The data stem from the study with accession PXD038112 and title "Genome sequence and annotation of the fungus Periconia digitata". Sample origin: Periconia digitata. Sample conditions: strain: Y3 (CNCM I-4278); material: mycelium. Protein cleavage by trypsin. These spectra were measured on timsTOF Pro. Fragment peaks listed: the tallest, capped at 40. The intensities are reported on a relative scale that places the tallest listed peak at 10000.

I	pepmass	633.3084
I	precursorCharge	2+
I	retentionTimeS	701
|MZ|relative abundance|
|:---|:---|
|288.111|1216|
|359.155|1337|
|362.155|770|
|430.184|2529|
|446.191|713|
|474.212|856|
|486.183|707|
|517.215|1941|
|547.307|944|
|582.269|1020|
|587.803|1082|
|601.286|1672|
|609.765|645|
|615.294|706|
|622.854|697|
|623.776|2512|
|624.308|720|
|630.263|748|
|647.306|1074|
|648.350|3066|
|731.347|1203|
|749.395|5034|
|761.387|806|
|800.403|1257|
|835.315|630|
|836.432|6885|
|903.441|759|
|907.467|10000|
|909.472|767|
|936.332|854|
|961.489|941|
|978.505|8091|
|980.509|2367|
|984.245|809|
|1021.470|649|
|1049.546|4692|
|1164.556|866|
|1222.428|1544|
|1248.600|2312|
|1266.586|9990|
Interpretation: TDAAASTTSEALK (confidence 0.99)
Mods: none
Calculated mass: 1264.6147 Da
Precursor mass error: -9.8 ppm
Matched intensity: 55%
Backbone bonds with an ion: 8 of 12
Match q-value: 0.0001
Source protein: Mitochondrial import inner membrane translocase subunit TIM44 (PDIGIT_LOCUS960, A0A9W4U5B5)
Location: 264-276
Protein's organism: Periconia digitata
Termini: one end was not made by the enzyme
Residues the ladder does not order: S9-K13
Peaks accounted for: 359.155 (b4) | 430.184 (b5) | 517.215 (b6) | 547.307 (y5) | 624.308 (precursor-18^2+) | 648.350 (y6) | 749.395 (y7) | 836.432 (y8) | 907.467 (y9) | 961.489 (y10-17) | 978.505 (y10) | 1049.546 (y11) | 1164.556 (y12)